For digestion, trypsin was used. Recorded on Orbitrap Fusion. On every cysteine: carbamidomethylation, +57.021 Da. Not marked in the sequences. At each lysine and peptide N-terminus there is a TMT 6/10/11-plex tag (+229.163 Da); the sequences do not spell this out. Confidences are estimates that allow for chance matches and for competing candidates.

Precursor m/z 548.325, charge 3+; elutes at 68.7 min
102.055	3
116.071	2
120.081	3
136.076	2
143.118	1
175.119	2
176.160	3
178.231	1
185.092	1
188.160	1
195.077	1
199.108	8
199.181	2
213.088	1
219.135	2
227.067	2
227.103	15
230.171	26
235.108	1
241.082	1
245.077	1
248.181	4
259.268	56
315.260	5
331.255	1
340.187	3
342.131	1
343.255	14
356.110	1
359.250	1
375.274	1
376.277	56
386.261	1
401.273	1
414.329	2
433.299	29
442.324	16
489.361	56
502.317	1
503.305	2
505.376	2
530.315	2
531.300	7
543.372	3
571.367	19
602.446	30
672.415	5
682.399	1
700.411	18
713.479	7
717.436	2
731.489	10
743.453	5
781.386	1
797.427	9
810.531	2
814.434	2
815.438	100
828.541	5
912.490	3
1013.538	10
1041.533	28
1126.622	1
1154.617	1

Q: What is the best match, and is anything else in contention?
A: LVEEDPELLK
Match confidence: very strong, 99%

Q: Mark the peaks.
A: 102.055 -> immonium E, 185.092 -> internal-DP-CO, 199.108 -> internal-PE-CO, 213.088 -> internal-DP, 227.067 -> internal-ED-H2O, 227.103 -> internal-PE, 230.171 -> tag ion, 245.077 -> internal-ED, 315.260 -> a1, 340.187 -> internal-PEL, 342.131 -> internal-EDP, 343.255 -> b1, 359.250 -> y1-NH3, 376.277 -> y1, 414.329 -> a2, 442.324 -> b2, 489.361 -> y2, 543.372 -> a3, 571.367 -> b3, 602.446 -> y3, 672.415 -> a4, 682.399 -> b4-H2O, 700.411 -> b4, 713.479 -> y4-H2O, 731.489 -> y4, 797.427 -> b5-H2O, 810.531 -> y5-H2O, 815.438 -> b5, 828.541 -> y5, 912.490 -> b6, 1013.538 -> a7, 1041.533 -> b7, 1126.622 -> a8, 1154.617 -> b8